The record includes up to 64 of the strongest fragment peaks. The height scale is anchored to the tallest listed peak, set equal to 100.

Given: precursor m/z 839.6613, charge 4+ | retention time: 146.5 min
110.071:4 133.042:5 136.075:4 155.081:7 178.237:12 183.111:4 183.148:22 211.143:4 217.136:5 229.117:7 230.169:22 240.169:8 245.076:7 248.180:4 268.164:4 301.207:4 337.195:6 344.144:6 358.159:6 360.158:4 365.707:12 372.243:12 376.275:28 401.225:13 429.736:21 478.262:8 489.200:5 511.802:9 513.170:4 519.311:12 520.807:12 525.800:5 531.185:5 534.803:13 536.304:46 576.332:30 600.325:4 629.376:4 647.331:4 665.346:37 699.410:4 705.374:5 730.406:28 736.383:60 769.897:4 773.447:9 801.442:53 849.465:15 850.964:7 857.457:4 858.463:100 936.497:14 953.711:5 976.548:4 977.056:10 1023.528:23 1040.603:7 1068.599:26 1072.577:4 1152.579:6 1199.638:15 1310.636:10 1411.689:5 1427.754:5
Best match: [+229.1629]-AAFGPGAGPIMLDEVEC[+57.0215]TGTESSLAEC[+57.0215]K[+229.1629] [secure]
Chemical formula: C137[13C]8H233N33[15N]2O49S3
Theoretical neutral mass: 3354.6188 Da
Mass error: -0.8 ppm
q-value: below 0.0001
Protein's organism: Felis catus
Measured neutral mass: 3354.616 Da
Order not fixed by the main ion series: P5-G6, P9-I10, L12-D13, E14-C17, G19-T20
Peaks accounted for:
110.071 4 unassigned
133.042 5 imm C(cam)
136.075 4 unassigned
155.081 7 int. GP
178.237 12 unassigned
183.111 4 unassigned
183.148 22 int. PI-CO
211.143 4 int. PI
217.136 5 unassigned
229.117 7 int. LD
230.169 22 whole tag
240.169 8 unassigned
245.076 7 int. DE
248.180 4 unassigned
268.164 4 int. GPI
301.207 4 b1
337.195 6 unassigned
344.144 6 int. DEV
358.159 6 int. LDE
360.158 4 int. MLD
365.707 12 unassigned
372.243 12 b2
376.275 28 y1
401.225 13 unassigned
429.736 21 unassigned
478.262 8 unassigned
489.200 5 int. MLDE
511.802 9 unassigned
513.170 4 unassigned
519.311 12 b3
520.807 12 unassigned
525.800 5 unassigned
531.185 5 unassigned
534.803 13 unassigned
536.304 46 y2
576.332 30 b4
600.325 4 unassigned
629.376 4 unassigned
647.331 4 y3-H2O
665.346 37 y3
699.410 4 unassigned
705.374 5 unassigned
730.406 28 b6
736.383 60 y4
769.897 4 unassigned
773.447 9 a7
801.442 53 b7
849.465 15 y5
850.964 7 unassigned
857.457 4 unassigned
858.463 100 b8
936.497 14 y6
953.711 5 unassigned
976.548 4 unassigned
977.056 10 unassigned
1023.528 23 y7
1040.603 7 a10
1068.599 26 b10
1072.577 4 unassigned
1152.579 6 y8
1199.638 15 b11
1310.636 10 y10
1411.689 5 y11
1427.754 5 b13

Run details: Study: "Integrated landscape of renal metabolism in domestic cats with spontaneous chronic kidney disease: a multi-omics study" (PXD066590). In terms of species, the sample is from Felis catus. Sample conditions: material: kidney cortex. Protease used: trypsin. The mass spectrometer was Orbitrap Fusion Lumos.